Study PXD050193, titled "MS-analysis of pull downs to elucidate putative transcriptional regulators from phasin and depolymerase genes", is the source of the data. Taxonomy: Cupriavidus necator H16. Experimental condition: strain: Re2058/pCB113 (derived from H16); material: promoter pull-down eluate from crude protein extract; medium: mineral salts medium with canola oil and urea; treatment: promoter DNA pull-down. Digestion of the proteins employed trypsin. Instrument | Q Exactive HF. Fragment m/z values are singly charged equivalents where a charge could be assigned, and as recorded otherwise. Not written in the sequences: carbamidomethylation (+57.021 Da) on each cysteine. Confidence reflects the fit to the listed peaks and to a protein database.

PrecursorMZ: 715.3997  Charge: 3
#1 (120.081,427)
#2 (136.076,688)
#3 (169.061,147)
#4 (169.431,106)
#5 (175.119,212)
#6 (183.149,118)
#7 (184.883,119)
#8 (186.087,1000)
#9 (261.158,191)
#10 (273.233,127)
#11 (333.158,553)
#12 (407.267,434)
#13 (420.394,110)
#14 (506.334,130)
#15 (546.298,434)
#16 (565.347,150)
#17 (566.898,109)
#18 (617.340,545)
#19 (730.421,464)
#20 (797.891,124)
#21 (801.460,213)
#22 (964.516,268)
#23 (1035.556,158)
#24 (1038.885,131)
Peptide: ANFLASPPLVVAYAIAGNVTR, highly likely
PTMs: none
From protein: Aconitate hydratase (acnA, Q0K8F1)
Measured neutral mass: 2143.177 Da
What each peak is:
#1 (120.081,427) <imm. F>
#2 (136.076,688) <imm. Y>
#3 (169.061,147) <b2-NH3>
#4 (169.431,106) <?>
#5 (175.119,212) <y1>
#6 (183.149,118) <?>
#7 (184.883,119) <?>
#8 (186.087,1000) <b2>
#9 (261.158,191) <internal FL>
#10 (273.233,127) <?>
#11 (333.158,553) <b3>
#12 (407.267,434) <internal PPLV>
#13 (420.394,110) <?>
#14 (506.334,130) <internal PPLVV>
#15 (546.298,434) <y5>
#16 (565.347,150) <?>
#17 (566.898,109) <?>
#18 (617.340,545) <y6>
#19 (730.421,464) <y7>
#20 (797.891,124) <?>
#21 (801.460,213) <y8>
#22 (964.516,268) <y9>
#23 (1035.556,158) <y10>
#24 (1038.885,131) <?>